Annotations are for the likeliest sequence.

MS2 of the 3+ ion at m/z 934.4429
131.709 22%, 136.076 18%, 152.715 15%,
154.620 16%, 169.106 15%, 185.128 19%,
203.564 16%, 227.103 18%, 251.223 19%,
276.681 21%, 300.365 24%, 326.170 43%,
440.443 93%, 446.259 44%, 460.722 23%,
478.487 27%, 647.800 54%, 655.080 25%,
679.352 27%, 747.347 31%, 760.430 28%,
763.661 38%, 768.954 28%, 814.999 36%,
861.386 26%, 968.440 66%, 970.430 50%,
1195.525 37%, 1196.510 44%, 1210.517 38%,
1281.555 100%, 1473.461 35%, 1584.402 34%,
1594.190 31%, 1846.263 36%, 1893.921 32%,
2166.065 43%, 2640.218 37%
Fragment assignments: 446.259 (y4) | 747.347 (y7) | 1210.517 (y11) | 1281.555 (y12) | 1195.525 (b10) | 647.800 (b11 2+) | 326.170 (internal-PEV) | 136.076 (immonium Y)
Best candidate: YIKDNYGDPEVIIAENGYGEDLGEK
ID confidence: strong, 90%
Chemical formula: C124H185N29O45; Mass error: -0.4 ppm; Precursor neutral mass: 2800.307 Da; Order taken from the database: Y1-E10, E15-Y18, G19-D21, L22-K25

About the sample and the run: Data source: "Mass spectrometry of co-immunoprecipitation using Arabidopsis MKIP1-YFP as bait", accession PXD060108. Derived from Arabidopsis thaliana. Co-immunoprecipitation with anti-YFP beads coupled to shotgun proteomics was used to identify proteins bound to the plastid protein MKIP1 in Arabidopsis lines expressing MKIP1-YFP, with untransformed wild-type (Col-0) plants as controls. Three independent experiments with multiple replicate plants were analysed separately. Sample conditions: strain: Col-0; extract: anti-YFP co-immunoprecipitate. Proteolysis: trypsin. Instrument: Q Exactive. Note that fragments of known charge are reported as if singly charged.